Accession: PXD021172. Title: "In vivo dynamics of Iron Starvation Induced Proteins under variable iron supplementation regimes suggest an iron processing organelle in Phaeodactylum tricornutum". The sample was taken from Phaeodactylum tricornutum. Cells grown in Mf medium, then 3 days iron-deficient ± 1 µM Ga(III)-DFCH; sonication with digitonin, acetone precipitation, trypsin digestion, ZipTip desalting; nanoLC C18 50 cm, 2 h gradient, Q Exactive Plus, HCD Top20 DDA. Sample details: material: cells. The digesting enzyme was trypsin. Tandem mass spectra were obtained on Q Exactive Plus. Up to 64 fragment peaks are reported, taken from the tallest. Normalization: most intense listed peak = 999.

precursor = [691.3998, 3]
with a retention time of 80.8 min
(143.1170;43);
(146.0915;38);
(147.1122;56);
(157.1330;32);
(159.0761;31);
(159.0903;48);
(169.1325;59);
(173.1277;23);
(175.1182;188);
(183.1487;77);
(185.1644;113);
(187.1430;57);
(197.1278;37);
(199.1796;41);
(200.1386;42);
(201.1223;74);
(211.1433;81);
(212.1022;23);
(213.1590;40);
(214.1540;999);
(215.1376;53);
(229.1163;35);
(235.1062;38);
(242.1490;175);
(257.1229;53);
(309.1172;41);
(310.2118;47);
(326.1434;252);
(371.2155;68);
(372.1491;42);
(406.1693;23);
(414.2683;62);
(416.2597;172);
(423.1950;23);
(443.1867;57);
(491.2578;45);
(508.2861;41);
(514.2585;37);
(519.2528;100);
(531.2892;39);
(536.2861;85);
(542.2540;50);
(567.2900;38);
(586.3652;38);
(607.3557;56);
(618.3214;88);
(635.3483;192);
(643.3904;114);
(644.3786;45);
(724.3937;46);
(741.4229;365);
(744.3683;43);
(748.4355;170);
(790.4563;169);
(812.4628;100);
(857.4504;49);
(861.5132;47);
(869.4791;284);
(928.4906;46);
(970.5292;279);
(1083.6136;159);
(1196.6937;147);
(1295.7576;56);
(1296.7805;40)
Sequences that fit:
- [Carbamidomethyl]-ALPGGNPLVILTGAPLDLQR - moderate
Observed mass: 2071.178 Da
Peak annotations:
159.08,int(TG)
175.12,y1
183.15,int(LP-28)
185.16,int(LV-28)
187.14,int(LT-28)
197.13,int(LT-18)
201.12,int(LD-28)
211.14,int(LP)
212.10,int(NP)
213.16,int(LV)
214.15,a2
215.14,int(LT)
229.12,int(LD)
242.15,b2
310.21,int(PLV)
326.14,int(PGGN)
371.22,y6^2
416.26,y3
423.20,int(PGGNP)
514.26,y4-17
531.29,y4
567.29,b6
644.38,y5
724.39,y6-17
741.42,y6
812.46,y7
869.48,y8
970.53,y9
1083.61,y10
1196.69,y11
1295.76,y12